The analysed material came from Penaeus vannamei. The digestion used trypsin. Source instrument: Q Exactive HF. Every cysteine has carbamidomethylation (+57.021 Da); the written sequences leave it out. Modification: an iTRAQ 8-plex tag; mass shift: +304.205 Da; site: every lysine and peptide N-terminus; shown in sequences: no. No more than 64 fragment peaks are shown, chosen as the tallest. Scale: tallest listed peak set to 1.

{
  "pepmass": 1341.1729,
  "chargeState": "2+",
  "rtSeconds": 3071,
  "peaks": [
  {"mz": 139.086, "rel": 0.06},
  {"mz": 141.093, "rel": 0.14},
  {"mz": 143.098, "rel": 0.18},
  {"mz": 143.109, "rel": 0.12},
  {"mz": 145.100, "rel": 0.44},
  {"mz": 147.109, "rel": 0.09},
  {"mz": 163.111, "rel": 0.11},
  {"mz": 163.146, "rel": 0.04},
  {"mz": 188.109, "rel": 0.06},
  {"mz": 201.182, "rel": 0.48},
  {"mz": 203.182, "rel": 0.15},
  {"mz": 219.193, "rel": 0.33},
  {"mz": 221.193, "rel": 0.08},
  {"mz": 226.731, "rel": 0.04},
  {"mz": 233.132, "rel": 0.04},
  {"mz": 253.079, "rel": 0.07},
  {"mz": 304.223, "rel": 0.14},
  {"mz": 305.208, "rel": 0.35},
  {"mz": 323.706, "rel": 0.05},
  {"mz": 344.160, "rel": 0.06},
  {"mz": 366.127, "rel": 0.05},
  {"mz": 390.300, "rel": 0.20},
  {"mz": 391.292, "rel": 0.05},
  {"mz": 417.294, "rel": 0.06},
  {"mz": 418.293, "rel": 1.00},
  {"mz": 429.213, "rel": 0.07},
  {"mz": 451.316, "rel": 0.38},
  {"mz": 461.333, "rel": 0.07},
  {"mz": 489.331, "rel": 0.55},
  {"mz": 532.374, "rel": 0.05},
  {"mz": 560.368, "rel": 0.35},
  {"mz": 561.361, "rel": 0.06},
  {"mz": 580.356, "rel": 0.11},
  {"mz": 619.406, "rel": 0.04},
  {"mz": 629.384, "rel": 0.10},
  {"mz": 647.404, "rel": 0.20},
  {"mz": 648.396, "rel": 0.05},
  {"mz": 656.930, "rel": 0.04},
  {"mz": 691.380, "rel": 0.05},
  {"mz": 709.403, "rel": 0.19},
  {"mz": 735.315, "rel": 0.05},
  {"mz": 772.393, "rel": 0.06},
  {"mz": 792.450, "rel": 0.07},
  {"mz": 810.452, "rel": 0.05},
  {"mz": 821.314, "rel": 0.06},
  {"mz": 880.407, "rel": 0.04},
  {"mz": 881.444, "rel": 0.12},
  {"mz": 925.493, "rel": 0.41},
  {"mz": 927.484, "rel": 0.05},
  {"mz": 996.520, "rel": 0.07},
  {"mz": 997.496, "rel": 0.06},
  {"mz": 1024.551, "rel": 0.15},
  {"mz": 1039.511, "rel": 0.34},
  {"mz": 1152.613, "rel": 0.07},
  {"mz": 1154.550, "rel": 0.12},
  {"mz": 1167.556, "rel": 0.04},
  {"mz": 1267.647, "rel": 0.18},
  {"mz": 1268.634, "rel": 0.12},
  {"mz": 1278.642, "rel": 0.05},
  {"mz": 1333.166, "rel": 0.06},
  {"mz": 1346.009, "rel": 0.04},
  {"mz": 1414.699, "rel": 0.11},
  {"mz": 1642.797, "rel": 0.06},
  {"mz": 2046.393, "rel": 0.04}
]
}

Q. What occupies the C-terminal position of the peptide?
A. K = lysine.

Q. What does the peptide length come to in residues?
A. The peptide is 19 residues long.

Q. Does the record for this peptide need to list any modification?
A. Nope.

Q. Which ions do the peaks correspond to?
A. 418.293 (b1), 489.331 (b2), 925.493 (b6), 451.316 (y1), 560.368 (b3), 305.208 (cleaved tag), 1039.511 (y7), 647.404 (b4), 390.300 (a1), 709.403 (y3), 1267.647 (b9), 1024.551 (b7), 1154.550 (y8), 881.444 (y5), 580.356 (y2), 1414.699 (b10), 629.384 (b4-H2O), 792.450 (b5-H2O), 1152.613 (b8), 461.333 (a2), 1642.797 (b12), 691.380 (y3-H2O), 810.452 (b5), 532.374 (a3), 366.127 (int. SYD), 619.406 (a4)

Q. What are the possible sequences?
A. IAASYDVQDFIDGTGDEEK 99%